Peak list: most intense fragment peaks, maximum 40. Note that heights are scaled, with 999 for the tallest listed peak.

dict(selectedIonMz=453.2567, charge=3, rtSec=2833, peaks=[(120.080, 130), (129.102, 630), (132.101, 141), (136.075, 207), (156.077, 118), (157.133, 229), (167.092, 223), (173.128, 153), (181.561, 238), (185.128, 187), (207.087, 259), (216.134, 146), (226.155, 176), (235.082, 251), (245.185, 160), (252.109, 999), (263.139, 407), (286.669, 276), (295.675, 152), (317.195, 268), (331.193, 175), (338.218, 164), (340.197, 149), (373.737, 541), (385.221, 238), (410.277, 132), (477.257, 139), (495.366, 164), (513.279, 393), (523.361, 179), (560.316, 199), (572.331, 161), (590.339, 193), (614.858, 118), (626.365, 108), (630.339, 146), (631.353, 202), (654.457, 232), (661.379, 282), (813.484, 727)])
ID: RLDQLTANSARL
Confidence: probable, 90%
Molecular formula: C56H100N20O19
Monoisotopic mass: 1356.7474 Da
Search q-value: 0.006
Protein match: Glial fibrillary acidic protein (GFAP, P14136)
Measured neutral mass: 1356.748 Da
Ions assigned: 132.101 -> y1+, 385.221 -> b3+, 513.279 -> b4+, 560.316 -> y5+, 626.365 -> b5+, 631.353 -> y6+

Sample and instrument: Sample source (organism): Homo sapiens. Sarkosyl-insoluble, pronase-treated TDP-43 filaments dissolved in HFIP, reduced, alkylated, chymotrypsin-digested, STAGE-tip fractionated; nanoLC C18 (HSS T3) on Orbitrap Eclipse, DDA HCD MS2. Enzyme: chymotrypsin. Precursors were fragmented using HCD; instrument: Orbitrap Eclipse.